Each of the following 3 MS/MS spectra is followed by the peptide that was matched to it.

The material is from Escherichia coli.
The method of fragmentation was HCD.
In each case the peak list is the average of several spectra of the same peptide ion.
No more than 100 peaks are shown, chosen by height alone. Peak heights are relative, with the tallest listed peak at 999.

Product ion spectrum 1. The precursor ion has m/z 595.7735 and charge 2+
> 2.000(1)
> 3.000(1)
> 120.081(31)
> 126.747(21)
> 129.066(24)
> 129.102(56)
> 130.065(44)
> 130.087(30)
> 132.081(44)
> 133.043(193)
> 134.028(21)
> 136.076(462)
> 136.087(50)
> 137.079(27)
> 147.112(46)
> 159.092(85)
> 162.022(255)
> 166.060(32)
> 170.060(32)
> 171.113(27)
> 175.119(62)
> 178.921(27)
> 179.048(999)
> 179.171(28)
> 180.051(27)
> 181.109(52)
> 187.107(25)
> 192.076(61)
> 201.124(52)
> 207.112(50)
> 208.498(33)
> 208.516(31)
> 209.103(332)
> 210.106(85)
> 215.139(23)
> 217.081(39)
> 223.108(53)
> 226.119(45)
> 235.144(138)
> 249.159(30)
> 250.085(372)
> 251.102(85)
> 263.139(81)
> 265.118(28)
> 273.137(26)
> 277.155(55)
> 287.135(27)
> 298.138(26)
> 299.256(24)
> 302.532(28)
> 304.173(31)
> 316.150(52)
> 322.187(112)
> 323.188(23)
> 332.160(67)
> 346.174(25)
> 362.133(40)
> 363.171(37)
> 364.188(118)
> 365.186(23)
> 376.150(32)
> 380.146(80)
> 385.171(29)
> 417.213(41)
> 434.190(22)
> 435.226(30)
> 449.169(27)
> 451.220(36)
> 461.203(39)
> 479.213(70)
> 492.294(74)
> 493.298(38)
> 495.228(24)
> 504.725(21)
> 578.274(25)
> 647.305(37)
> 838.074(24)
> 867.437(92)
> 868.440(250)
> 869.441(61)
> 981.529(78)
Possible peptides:
1. VYTDVSYLAC[Carbamidomethyl] (prob. 99%)
Theoretical neutral mass: 1189.5325 Da
Cleavages seen: 6 of 9
Organism: Escherichia coli
Fragment matches: imm C(cam) = 133.04, imm Y = 136.08, imm Y 13C = 137.08, y1 = 179.05, y1 13C = 180.05, int VS = 187.11, int TD = 217.08, int SY-CO = 223.11, a2 = 235.14, int YL-CO = 249.16, y2 = 250.09, int SY = 251.10, b2 = 263.14, int YT = 265.12, int YL = 277.16, int TDV-H2O = 298.14, int TDV = 316.15, b3-H2O = 346.17, int YTD-H2O = 362.13, y3 = 363.17, b3 = 364.19, b3 13C = 365.19, int YTD = 380.15, int SYLA = 435.23, a4 = 451.22, b4-H2O = 461.20, b4 = 479.21, b6-H2O = 647.31

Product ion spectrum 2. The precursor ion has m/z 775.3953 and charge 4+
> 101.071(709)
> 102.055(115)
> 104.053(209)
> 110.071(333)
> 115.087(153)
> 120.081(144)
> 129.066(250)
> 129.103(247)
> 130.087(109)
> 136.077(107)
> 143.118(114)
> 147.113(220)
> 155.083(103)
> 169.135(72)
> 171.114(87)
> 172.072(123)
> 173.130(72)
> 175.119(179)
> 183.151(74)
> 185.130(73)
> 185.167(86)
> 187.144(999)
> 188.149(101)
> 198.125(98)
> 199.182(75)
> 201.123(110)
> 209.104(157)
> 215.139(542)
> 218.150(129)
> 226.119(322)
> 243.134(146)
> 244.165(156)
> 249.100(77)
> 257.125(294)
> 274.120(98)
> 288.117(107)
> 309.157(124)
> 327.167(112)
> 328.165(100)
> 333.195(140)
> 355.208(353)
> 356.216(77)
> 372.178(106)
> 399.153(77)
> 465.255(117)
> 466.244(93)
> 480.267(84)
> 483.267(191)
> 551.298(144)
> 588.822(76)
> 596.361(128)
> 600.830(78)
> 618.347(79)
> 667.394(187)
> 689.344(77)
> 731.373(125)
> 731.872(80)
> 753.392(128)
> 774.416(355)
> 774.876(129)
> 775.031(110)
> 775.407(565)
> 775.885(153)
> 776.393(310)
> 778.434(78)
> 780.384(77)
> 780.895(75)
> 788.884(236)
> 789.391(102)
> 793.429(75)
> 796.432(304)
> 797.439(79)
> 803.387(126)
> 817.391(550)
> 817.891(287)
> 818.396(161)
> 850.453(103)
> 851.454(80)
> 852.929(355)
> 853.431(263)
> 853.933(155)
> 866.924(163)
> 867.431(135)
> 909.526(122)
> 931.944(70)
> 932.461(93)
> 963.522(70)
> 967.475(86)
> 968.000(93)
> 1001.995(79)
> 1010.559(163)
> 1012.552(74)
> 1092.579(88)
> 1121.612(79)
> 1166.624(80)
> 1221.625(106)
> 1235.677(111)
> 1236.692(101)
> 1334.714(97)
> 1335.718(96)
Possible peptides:
1. GAQATDIVVLVVAADDGVMPQTIEAIQHAK plus a potassium ion in place of a proton (+37.956 Da), site not determined (prob. 90%)
Organism: Escherichia coli
Fragment matches: a2 = 101.07, imm E = 102.06, imm M = 104.05, imm H = 110.07, b2 = 129.07, y1-H2O = 129.10, y1-NH3 = 130.09, y1 = 147.11, y2-NH3 = 201.12, y2 = 218.15, b3 = 257.13, int PQT-H2O = 309.16, int PQT = 327.17, b4 = 328.17, y3 = 355.21, y3 13C = 356.22, y4-H2O = 465.26, y4-NH3 = 466.24, y4 = 483.27, y5 = 596.36, y11 2+ = 618.35, y6 = 667.39, y14-NH3 2+ = 753.39, precursor 4+ = 775.41, y7-H2O = 778.43, y7 = 796.43, y7 13C = 797.44, y8 = 909.53, y9 = 1010.56, y10-NH3 = 1121.61, y11 = 1235.68, y11 13C = 1236.69

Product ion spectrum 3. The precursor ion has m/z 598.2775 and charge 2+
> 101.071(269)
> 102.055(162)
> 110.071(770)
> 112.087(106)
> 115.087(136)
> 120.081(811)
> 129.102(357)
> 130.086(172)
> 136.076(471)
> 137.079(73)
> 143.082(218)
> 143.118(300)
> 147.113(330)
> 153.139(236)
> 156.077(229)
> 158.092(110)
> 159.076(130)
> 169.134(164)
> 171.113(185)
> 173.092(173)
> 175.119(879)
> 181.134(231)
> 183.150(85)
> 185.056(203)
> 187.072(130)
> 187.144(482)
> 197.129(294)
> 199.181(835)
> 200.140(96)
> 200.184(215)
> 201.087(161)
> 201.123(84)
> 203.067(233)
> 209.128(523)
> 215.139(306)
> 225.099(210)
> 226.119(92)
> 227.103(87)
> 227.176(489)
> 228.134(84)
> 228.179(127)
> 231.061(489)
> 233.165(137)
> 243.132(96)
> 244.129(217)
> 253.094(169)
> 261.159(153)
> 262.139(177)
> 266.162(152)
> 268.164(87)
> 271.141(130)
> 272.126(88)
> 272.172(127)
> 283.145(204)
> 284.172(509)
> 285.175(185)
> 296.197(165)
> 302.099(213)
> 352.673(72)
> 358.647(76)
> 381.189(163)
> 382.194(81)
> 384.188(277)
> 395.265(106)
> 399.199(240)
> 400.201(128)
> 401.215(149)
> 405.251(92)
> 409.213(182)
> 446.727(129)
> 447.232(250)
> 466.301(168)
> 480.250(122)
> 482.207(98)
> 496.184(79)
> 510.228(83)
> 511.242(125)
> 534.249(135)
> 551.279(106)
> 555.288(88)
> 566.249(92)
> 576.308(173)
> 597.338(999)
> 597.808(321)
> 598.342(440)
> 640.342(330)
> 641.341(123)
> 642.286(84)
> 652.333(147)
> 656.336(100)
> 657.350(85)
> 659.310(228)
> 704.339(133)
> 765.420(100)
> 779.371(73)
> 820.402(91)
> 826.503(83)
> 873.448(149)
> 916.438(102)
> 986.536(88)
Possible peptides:
1. DDAELTAAFN[Deamidated]K (prob. 99%)
Theoretical neutral mass: 1194.5404 Da
Cleavages seen: 9 of 10
Organism: Escherichia coli
Fragment matches: imm E = 102.06, imm F = 120.08, y1-H2O = 129.10, y1-NH3 = 130.09, y1 = 147.11, a2 = 203.07, b2 = 231.06, y2-H2O = 244.13, y2 = 262.14, b3 = 302.10, y3 = 409.21, y4 = 480.25, y5-NH3 = 534.25, y5 = 551.28, y6 = 652.33, y7 = 765.42